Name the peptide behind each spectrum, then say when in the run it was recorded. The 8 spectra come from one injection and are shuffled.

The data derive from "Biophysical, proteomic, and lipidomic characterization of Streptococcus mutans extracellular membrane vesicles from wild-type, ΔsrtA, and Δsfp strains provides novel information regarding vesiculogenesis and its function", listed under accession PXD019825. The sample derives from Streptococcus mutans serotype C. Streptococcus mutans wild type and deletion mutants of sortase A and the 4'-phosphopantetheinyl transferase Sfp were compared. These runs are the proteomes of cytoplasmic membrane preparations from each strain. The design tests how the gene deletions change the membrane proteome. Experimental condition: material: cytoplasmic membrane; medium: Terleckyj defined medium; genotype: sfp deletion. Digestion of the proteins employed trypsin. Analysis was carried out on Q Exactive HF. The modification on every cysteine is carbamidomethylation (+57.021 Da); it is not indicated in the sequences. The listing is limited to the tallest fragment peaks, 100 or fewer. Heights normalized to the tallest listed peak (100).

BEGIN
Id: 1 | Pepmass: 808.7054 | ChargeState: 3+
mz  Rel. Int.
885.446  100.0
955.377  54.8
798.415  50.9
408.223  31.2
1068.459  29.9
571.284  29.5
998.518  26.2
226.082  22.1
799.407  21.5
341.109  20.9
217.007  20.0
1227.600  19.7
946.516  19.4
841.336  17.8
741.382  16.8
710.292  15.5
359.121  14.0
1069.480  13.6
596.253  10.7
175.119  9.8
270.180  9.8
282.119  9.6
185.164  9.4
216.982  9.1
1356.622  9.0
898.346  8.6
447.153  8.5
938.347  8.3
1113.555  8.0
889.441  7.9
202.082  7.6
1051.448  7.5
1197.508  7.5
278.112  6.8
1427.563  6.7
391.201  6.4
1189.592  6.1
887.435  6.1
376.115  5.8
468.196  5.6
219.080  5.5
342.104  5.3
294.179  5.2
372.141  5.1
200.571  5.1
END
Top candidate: GSHWQNMGGIENDLSGGLYNFK, confident
Interpreted peaks: y2 at 294.179, y3 at 408.223, y4 at 571.284, y6 at 741.382, y7 at 798.415, y8 at 885.446, y9 at 998.518, y10 at 1113.555, y11 at 1227.600, y12 at 1356.622, b3 at 282.119, b4 at 468.196, b5 at 596.253, b6 at 710.292, b7 at 841.336, b8 at 898.346, b9 at 955.377, b10 at 1068.459, b11 at 1197.508, y3-NH3 at 391.201, b9-NH3 at 938.347, b10-NH3 at 1051.448, internal SGG at 202.082, internal YN at 278.112
Elution time: 90.7 minutes

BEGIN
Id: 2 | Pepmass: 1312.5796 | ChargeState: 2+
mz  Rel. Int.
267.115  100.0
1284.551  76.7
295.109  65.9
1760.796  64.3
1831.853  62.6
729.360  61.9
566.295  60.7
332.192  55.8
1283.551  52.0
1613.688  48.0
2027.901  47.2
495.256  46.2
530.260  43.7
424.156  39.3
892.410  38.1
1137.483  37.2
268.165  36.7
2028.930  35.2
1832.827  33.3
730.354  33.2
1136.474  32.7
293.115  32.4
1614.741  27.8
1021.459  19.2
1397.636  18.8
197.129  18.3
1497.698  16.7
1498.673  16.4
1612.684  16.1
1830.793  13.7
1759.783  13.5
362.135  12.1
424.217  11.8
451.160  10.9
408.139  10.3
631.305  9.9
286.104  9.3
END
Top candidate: MYESSPVAFDTIFDEYYAYGQK, confident
Interpreted peaks: y3 at 332.192, y4 at 495.256, y5 at 566.295, y6 at 729.360, y7 at 892.410, y8 at 1021.459, y9 at 1136.474, y10 at 1283.551, y12 at 1497.698, y13 at 1612.684, y14 at 1759.783, y15 at 1830.793, b2 at 295.109, b3 at 424.156, a2 at 267.115, internal PV at 197.129, internal PVA at 268.165, internal YE at 293.115, internal DEY at 408.139, internal PVAFD at 530.260, internal PVAFDT at 631.305, y9 isotope at 1137.483, y10 isotope at 1284.551
Elution time: 124.1 minutes

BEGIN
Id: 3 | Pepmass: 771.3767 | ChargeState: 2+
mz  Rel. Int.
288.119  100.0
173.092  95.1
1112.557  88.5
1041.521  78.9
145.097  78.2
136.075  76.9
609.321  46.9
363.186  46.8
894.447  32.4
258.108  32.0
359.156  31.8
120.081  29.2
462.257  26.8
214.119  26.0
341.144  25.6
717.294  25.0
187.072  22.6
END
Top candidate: TADAAAFDAVFVSEK, confident
Interpreted peaks: y3 at 363.186, y4 at 462.257, y5 at 609.321, y8 at 894.447, y9 at 1041.521, y10 at 1112.557, b2 at 173.092, b3 at 288.119, b4 at 359.156, b4-H2O at 341.144, a2 at 145.097, internal AD at 187.072, internal AAA at 214.119, internal ADA at 258.108, Imm-F at 120.081
Elution time: 80.2 minutes

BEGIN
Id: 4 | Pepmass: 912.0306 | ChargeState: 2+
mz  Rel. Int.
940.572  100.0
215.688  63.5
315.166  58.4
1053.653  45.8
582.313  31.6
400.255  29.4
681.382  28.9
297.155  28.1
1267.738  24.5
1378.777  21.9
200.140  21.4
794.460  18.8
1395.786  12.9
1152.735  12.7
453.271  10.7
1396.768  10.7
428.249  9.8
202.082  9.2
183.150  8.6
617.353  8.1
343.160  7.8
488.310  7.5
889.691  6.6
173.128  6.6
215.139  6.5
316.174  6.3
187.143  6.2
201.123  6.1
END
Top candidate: ISNIQDVLPLLEEVLK, confident
Interpreted peaks: y4 at 488.310, y5 at 617.353, y8 at 940.572, y9 at 1053.653, y10 at 1152.735, y11 at 1267.738, y12 at 1395.786, b2 at 201.123, b3 at 315.166, b4 at 428.249, y12-NH3 at 1378.777, b3-H2O at 297.155, a2 at 173.128, a4 at 400.255, internal SN at 202.082, internal QDV at 343.160, internal PLLE at 453.271, internal PLLEE at 582.313, internal PLLEEV at 681.382
Elution time: 146.6 minutes

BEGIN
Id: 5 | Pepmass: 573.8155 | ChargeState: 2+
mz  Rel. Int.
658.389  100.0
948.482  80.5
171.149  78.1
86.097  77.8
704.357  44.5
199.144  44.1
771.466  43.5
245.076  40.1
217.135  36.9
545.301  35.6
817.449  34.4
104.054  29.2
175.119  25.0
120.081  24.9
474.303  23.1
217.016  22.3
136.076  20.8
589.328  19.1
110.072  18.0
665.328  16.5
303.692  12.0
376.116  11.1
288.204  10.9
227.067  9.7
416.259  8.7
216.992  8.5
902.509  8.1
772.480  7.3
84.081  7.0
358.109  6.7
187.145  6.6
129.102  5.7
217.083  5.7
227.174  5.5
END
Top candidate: VVMIDDSIVR, confident
Interpreted peaks: y1 at 175.119, y4 at 474.303, y5 at 589.328, y6 at 704.357, y8 at 948.482, b2 at 199.144, a2 at 171.149, Imm-L/I at 86.097, Imm-M at 104.054
Probable co-eluting peptide: EDMIIEQIR (2+, m/z 573.79): b2 at 245.076, y2 at 288.204, b3 at 376.116, y3 at 416.259, y4 at 545.301, y5 at 658.389, y7 at 902.509
Elution time: 60.9 minutes

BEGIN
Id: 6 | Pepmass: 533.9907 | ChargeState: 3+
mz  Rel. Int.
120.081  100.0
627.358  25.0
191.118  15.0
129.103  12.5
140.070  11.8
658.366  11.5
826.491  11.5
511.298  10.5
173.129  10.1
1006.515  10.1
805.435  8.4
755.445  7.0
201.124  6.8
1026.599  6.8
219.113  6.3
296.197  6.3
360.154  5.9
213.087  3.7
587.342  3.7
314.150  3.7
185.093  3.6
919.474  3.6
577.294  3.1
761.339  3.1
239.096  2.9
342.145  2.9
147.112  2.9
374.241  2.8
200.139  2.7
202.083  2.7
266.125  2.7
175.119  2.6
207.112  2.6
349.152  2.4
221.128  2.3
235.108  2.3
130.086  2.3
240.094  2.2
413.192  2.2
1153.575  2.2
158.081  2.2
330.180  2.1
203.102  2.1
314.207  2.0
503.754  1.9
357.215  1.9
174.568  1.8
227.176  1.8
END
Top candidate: LSLLFSLAKPLNQR, confident
Interpreted peaks: y1 at 175.119, y5 at 627.358, y7 at 826.491, y9 at 1026.599, y10^2+ at 587.342, b2 at 201.124, b3 at 314.207, b3-H2O at 296.197, a2 at 173.129, internal AK at 200.139, internal FS-CO at 207.112, internal LL at 227.176, internal FS at 235.108, internal LLF at 374.241, Imm-F at 120.081
Elution time: 85.6 minutes

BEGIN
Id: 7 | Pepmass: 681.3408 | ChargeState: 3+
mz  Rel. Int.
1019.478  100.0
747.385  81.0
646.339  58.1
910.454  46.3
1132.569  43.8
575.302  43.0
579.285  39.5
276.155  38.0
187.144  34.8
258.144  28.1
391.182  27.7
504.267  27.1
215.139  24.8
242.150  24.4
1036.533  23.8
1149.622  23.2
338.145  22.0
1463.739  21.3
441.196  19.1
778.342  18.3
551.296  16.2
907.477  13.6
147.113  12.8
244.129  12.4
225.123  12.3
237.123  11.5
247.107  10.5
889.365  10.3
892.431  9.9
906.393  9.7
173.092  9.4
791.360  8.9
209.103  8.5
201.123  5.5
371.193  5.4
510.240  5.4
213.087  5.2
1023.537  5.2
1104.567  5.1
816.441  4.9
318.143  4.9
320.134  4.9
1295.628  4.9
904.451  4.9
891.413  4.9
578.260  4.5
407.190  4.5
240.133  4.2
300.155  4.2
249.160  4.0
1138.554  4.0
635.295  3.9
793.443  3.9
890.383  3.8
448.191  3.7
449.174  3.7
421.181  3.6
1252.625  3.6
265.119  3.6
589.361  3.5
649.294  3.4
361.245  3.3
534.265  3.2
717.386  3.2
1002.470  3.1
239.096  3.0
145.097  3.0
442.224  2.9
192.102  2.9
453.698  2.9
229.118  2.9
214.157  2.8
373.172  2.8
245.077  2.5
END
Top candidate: LQEAHPDIDIYTAALDEK, confident
Interpreted peaks: y1 at 147.113, y2 at 276.155, y3 at 391.182, y4 at 504.267, y5 at 575.302, y6 at 646.339, y7 at 747.385, y8 at 910.454, y9 at 1023.537, y10 at 1138.554, y13 at 1463.739, b2 at 242.150, b3 at 371.193, b4 at 442.224, b5 at 579.285, b7 at 791.360, b8 at 904.451, b9 at 1019.478, b9^2+ at 510.240, b10 at 1132.569, b11 at 1295.628, y2-H2O at 258.144, y3-H2O at 373.172, y8-H2O at 892.431, b2-NH3 at 225.123, a2 at 214.157, a5 at 551.296, a10 at 1104.567, internal TA-CO at 145.097, internal TA at 173.092, internal DI-CO at 201.123, internal AH at 209.103, internal PD at 213.087, internal DI at 229.118, internal YT-CO at 237.123, internal TAA at 244.129, internal DE at 245.077, internal YT-H2O at 247.107, internal YT at 265.119, internal ALD at 300.155, internal EAH-H2O at 320.134, internal EAH at 338.145, internal YTAA at 407.190, internal AHPD at 421.181, internal PDID at 441.196
Elution time: 73.4 minutes

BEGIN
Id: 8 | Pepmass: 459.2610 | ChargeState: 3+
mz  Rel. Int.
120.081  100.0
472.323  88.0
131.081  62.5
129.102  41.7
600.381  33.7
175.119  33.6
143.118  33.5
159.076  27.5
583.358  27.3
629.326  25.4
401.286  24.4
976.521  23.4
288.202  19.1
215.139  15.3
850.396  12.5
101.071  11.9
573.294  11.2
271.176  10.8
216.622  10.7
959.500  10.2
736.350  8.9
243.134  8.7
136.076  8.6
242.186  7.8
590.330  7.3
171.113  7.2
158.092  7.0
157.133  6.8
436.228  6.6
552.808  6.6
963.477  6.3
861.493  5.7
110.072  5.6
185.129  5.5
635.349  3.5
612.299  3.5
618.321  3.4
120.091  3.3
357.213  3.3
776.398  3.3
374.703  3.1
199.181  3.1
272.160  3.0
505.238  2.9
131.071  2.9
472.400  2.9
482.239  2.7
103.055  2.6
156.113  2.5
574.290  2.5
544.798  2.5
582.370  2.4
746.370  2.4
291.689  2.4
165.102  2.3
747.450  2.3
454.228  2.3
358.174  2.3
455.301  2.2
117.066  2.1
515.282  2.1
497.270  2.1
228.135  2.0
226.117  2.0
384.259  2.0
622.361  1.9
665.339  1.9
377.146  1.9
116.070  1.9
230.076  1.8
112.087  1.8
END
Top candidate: SALKDNFQALLR, confident
Interpreted peaks: y1 at 175.119, y2 at 288.202, y3 at 401.286, y4 at 472.323, y5 at 600.381, y6 at 747.450, y7 at 861.493, y8 at 976.521, y9^2+ at 552.808, b2 at 159.076, b3 at 272.160, b5 at 515.282, b6 at 629.326, b7 at 776.398, y1-NH3 at 158.092, y2-NH3 at 271.176, y3-NH3 at 384.259, y4-NH3 at 455.301, y5-NH3 at 583.358, y8-NH3 at 959.500, b5-H2O at 497.270, b6-NH3 at 612.299, a2 at 131.081, internal AL-CO at 157.133, internal AL at 185.129, internal DN at 230.076, internal LK at 242.186, internal LKD at 357.213, internal KDN at 358.174, internal DNF at 377.146, internal KDNF at 505.238, Imm-Q at 101.071, Imm-R-NH3 at 112.087, Imm-F at 120.081
Elution time: 64.1 minutes